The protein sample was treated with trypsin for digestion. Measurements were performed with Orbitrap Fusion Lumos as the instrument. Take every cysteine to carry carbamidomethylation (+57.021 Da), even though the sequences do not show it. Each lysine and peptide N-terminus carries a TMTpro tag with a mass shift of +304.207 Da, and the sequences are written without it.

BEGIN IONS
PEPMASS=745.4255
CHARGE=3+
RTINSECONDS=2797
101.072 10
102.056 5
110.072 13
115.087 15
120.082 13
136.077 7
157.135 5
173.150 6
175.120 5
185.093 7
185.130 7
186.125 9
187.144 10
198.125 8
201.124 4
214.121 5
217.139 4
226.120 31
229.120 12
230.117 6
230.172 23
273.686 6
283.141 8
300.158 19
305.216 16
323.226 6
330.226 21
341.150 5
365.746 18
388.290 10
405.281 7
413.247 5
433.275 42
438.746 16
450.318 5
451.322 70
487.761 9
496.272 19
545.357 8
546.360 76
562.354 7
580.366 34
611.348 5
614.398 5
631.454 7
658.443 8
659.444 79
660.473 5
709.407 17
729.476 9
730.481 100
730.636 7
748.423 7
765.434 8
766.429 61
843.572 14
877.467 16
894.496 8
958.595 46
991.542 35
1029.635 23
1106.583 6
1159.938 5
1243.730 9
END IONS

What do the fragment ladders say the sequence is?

A precursor at m/z 745.4255 with charge 3+ means a neutral mass of 2233.255 Da.

y series, read from the C-terminus, beginning at water plus a proton (19.018):
y1 451.322: +432.304 = K(+304.21)
y2 580.366: +129.044 = E
y3 709.407: +129.041 = E
y4 766.429: +57.022 = G
y5 894.496: +128.067 = Q
y6 991.542: +97.046 = P
The whole peptide (MH+) lies 1242.72 above the last y ion, matching a gap of unknown composition

From the N-terminus, the b series, with one proton (1.007) as its origin:
b1 433.275: +432.268 = Q with the terminal +304.21
b2 546.360: +113.085 = L/I
b3 659.444: +113.084 = L/I
b4 730.481: +71.037 = A
b5 843.572: +113.091 = L/I
b6 958.595: +115.023 = D
b7 1029.635: +71.040 = A
b9 1243.730: +214.095 = a gap (could be D + V, in either order)

Sequence with mass gaps: QLLALDA<gap 214.095>PQGEEK. Read L as L or I.

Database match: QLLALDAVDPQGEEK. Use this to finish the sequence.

214.095 = VD (calculated 214.095)
Calculated mass 2233.245 Da; observed 2233.255 Da.

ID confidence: 99%
Peaks accounted for: 451.322 is y1 | 580.366 is y2 | 709.407 is y3 | 766.429 is y4 | 894.496 is y5 | 991.542 is y6 | 496.272 is y6 2+ | 433.275 is b1 | 546.360 is b2 | 659.444 is b3 | 730.481 is b4 | 843.572 is b5 | 958.595 is b6 | 1029.635 is b7 | 1243.730 is b9 | 562.354 is y2-H2O | 748.423 is y4-H2O | 877.467 is y5-NH3 | 438.746 is y5-H2O 2+ | 487.761 is y6-NH3 2+ | 405.281 is a1 | 631.454 is a3 | 157.135 is int. LA-CO | 185.130 is int. LA | 198.125 is int. PQ-CO | 201.124 is int. LD-CO | 226.120 is int. PQ | 229.120 is int. LD | 283.141 is int. PQG | 300.158 is int. ALD | 341.150 is int. DPQ | 101.072 is imm Q | 102.056 is imm E | 305.216 is tag ion